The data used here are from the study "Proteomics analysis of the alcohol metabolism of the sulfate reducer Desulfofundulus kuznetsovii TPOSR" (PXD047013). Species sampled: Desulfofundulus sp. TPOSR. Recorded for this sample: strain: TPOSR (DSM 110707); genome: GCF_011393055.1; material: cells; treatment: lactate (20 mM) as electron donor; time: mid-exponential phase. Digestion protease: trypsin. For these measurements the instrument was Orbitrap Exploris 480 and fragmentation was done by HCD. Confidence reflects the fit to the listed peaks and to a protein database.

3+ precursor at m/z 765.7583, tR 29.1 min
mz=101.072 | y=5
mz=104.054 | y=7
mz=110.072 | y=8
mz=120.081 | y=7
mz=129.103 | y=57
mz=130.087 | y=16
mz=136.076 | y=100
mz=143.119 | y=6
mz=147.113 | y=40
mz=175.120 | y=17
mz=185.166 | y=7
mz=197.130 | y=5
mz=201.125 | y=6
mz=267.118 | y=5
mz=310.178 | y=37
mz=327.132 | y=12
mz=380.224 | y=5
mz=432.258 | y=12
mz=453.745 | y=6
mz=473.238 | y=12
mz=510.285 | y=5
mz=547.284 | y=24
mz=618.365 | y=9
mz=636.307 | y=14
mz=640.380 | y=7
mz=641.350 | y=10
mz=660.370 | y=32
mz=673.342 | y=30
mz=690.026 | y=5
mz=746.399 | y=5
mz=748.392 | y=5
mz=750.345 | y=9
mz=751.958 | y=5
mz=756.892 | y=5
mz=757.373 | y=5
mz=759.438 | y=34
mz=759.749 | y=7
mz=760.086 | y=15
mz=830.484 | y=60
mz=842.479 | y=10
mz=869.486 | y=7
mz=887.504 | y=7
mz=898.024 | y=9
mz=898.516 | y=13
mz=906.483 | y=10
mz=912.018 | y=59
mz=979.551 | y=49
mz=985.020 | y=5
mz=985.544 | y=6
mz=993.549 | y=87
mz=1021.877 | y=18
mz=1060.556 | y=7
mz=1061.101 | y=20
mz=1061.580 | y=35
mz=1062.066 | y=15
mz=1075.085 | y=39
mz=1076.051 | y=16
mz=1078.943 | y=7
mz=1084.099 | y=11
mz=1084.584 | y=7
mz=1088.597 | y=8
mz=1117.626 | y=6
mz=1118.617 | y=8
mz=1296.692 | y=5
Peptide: RLGLAEGTALPRPVVEYYYK [90%]
Error: +4.7 ppm; Bond coverage: 8 of 19; From protein: Phosphoribosylaminoimidazole-succinocarboxamide synthase (purC, A0A1M6IVI9); Position in protein: 104-123
Peak annotations: 129.10 (y(1)-H2O), 130.09 (y(1)-NH3), 136.08 (immonium Y), 147.11 (y(1)), 197.13 (internal PV), 310.18 (y(2)), 327.13 (internal YY), 473.24 (y(3)), 618.37 (b(12)++), 636.31 (y(4)), 640.38 (b(6)), 759.75 (precursor-H2O+++), 760.09 (precursor-NH3+++), 830.48 (b(16)++), 869.49 (b(9)), 912.02 (b(17)++), 985.02 (y(17)++), 993.55 (b(18)++), 1061.58 (y(19)-NH3++), 1075.09 (b(19)++)